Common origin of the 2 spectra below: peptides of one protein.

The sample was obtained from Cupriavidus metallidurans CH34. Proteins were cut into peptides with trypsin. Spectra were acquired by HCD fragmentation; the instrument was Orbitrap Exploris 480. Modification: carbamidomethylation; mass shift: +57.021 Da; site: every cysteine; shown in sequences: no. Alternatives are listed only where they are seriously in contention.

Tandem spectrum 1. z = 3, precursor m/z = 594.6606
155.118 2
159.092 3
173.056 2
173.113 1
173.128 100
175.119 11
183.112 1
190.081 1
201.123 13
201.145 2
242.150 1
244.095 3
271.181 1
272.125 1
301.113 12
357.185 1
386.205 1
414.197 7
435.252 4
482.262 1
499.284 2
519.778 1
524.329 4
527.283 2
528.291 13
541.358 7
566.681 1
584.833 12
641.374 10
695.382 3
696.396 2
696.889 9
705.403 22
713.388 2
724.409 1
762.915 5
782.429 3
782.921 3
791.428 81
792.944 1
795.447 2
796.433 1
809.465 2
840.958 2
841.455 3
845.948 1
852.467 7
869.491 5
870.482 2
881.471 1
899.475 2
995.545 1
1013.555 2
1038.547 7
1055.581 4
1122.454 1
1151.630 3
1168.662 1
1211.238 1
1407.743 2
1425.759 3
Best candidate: TVGDQLLWGAAEPLRR
Confidence: confident, 99%
Assigned peaks: 159.092 (imm(W)) | 173.056 (internal GD) | 173.128 (a2) | 175.119 (y1) | 183.112 (b2-H2O) | 201.123 (b2) | 242.150 (internal QL) | 244.095 (internal DQ) | 271.181 (y4++) | 272.125 (internal VGD) | 301.113 (internal GDQ) | 414.197 (internal GDQL) | 435.252 (y8++) | 519.778 (y9-NH3++) | 524.329 (y4-NH3) | 528.291 (y9++) | 541.358 (y4) | 584.833 (y10++) | 641.374 (y11++) | 696.396 (y12-H2O++) | 696.889 (y12-NH3++) | 705.403 (y12++) | 724.409 (y6-NH3) | 762.915 (y13++) | 782.429 (y14-H2O++) | 782.921 (y14-NH3++) | 791.428 (y14++) | 795.447 (y7-NH3) | 840.958 (y15++) | 841.455 (y15++ isotope) | 852.467 (y8-NH3) | 869.491 (y8) | 1038.547 (y9-NH3) | 1055.581 (y9) | 1151.630 (y10-NH3) | 1168.662 (y10)

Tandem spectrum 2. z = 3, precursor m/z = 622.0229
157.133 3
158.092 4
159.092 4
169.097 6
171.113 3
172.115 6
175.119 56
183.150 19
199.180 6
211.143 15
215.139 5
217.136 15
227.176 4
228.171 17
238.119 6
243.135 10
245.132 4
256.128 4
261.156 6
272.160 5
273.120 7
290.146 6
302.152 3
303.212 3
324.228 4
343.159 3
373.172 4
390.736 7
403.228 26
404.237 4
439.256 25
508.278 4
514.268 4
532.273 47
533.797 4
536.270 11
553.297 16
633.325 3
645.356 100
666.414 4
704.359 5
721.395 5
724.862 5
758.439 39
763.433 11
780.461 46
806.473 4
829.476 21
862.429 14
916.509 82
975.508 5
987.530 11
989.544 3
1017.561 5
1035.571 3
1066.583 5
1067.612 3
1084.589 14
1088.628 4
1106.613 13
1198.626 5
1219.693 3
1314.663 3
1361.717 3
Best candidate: VKPLLDNPASAILEIDR
Confidence: confident, 99%
Assigned peaks: 158.092 (y1-NH3) | 169.097 (internal PA) | 175.119 (y1) | 199.180 (internal LL-CO) | 211.143 (b2-NH3) | 215.139 (internal LE-CO) | 227.176 (internal LL) | 228.171 (b2) | 238.119 (internal PAS-H2O) | 243.135 (internal LE) | 256.128 (internal PAS) | 272.160 (internal SAI) | 273.120 (y2-NH3) | 290.146 (y2) | 324.228 (internal PLL) | 343.159 (internal LDN) | 390.736 (b7++) | 403.228 (y3) | 439.256 (b8++) | 514.268 (y4-H2O) | 532.273 (y4) | 533.797 (y10-H2O++) | 553.297 (internal PLLDN) | 645.356 (y5) | 666.414 (b6) | 758.439 (y6) | 763.433 (b7-NH3) | 780.461 (b7) | 829.476 (y7) | 916.509 (y8) | 987.530 (y9) | 1017.561 (b10-H2O) | 1035.571 (b10) | 1066.583 (y10-H2O) | 1084.589 (y10) | 1106.613 (b11) | 1198.626 (y11) | 1219.693 (b12)

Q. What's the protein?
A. Aspartate-semialdehyde dehydrogenase (asd, Q1LKH8).

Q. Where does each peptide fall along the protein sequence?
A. VKPLLDNPASAILEIDR (185-201), TVGDQLLWGAAEPLRR (355-370).

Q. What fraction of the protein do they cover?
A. The protein has 378 residues and they cover 33 of them (9%).